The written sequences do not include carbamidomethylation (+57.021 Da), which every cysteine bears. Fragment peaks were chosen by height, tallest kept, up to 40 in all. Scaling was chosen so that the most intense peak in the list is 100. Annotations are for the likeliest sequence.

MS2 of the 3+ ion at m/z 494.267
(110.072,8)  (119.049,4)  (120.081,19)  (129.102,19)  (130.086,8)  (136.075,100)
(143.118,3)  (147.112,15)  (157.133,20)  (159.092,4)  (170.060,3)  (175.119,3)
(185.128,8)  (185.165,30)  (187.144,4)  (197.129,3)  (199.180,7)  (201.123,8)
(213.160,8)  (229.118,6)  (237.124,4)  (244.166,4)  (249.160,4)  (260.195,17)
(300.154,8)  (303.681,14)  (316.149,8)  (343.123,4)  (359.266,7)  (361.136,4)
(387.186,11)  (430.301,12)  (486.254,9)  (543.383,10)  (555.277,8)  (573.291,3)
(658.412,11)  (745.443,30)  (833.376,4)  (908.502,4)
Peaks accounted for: 129.102 y(1)-H2O; 130.086 y(1)-NH3; 136.075 immonium Y; 147.112 y(1); 157.133 int(LA-CO); 185.128 int(LA); 185.165 a(2); 201.123 int(DL-CO); 213.160 b(2); 229.118 int(DL); 260.195 y(2); 300.154 int(DLA); 316.149 int(SDL); 359.266 y(3); 361.136 int(GSDT); 387.186 int(SDLA); 430.301 y(4); 543.383 y(5); 555.277 b(6)-H2O; 573.291 b(6); 658.412 y(6); 745.443 y(7); 908.502 y(8)
Candidates:
  LVGSDTYSDLAVIK, 0.99
Mods: none; Chemical formula: C66H109N15O23; Share of listed intensity explained: 78%; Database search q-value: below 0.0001; Taxon: Streptococcus mutans; Residues the ladder does not order: L1-V2, G3-T6

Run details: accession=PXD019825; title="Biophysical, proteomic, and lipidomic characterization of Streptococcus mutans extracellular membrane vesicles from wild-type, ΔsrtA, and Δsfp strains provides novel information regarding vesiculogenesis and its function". The sample derives from Streptococcus mutans serotype C. Experimental condition: material: cytoplasmic membrane; medium: Terleckyj defined medium; genotype: wild type. Digest: trypsin. Measured on Q Exactive HF.